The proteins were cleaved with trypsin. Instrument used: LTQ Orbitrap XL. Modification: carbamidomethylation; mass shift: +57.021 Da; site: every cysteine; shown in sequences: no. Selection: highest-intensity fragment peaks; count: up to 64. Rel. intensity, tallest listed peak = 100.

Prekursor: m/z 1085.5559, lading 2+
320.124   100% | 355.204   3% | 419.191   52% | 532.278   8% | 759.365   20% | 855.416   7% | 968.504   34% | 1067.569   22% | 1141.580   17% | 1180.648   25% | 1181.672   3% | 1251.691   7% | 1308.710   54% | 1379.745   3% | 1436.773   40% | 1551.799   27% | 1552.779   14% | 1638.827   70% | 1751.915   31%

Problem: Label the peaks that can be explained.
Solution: 320.12: b3 | 1638.83: y16 | 1308.71: y12 | 419.19: b4 | 1436.77: y14 | 968.50: y8 | 1751.92: y17 | 1551.80: y15 | 1180.65: y10 | 1067.57: y9 | 532.28: b5 | 855.42: y7 | 1251.69: y11 | 1379.75: y13 | 355.20: y3

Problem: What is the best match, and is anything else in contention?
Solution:
1) DGFVLSDGAGALVLEELEHAK	99%

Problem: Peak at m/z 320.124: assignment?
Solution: The peak at m/z 320.124 is assigned to b3, which represents the first 3 residues (DGF), charge 1+.

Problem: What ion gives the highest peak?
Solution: m/z 320.124 is identified as b3, representing the first 3 residues (DGF), charge 1+.